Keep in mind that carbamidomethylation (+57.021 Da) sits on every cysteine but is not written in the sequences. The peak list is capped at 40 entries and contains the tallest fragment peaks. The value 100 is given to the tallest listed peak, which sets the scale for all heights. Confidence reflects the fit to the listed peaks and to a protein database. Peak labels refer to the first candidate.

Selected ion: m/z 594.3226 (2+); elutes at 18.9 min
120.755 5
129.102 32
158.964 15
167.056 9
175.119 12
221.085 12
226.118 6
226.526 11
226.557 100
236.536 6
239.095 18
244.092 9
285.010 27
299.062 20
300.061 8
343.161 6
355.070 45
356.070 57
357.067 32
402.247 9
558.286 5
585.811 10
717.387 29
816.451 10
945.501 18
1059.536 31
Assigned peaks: y1 175.119 | y3 402.247 | y6 717.387 | y7 816.451 | y8 945.501 | y9 1059.536 | b2-NH3 226.118 | p-NH3²⁺ 585.811 | int NEV 343.161
Peptide candidates:
  KNEVTVDNIR (prob. 99%)
Mods: none; Calculated mass: 1186.6306 Da; Mass error: +0.0 ppm; Share of listed intensity explained: 24%; Bond coverage: 6 of 9; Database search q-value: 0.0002; Source protein: RNA helicase (FOMPIDRAFT_1029640, S8E9E5)

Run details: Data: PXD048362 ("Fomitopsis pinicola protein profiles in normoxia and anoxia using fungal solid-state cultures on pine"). The origin of the sample is Fomitopsis pinicola. Proteins were digested with trypsin. Which instrument? Orbitrap Exploris 480.